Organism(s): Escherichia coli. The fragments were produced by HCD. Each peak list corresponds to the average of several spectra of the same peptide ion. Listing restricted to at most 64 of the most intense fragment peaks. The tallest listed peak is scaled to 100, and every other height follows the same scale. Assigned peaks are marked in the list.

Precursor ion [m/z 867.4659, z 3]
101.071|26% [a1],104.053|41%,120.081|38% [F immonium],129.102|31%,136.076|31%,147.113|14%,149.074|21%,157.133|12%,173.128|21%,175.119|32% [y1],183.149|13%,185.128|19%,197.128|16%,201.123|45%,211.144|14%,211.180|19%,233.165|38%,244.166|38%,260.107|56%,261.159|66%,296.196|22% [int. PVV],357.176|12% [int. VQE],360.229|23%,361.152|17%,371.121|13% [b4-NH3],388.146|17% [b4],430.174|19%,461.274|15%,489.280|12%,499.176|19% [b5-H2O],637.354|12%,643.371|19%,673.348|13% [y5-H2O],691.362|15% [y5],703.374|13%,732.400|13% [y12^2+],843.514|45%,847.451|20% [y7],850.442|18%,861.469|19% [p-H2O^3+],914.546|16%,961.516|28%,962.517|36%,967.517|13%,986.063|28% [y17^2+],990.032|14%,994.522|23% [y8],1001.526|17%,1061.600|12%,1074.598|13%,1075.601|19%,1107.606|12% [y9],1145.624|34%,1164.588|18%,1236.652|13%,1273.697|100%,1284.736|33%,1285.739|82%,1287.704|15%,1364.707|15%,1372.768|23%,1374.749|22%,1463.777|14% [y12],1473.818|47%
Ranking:
1. QSDGP[+31.9898]LPVVIVVQEIFGVHEHIR, probability 0.90
Modified residues: dioxidation on P5 | Source protein: Putative carboxymethylenebutenolidase (ysgA, P56262) | Taxon: Escherichia coli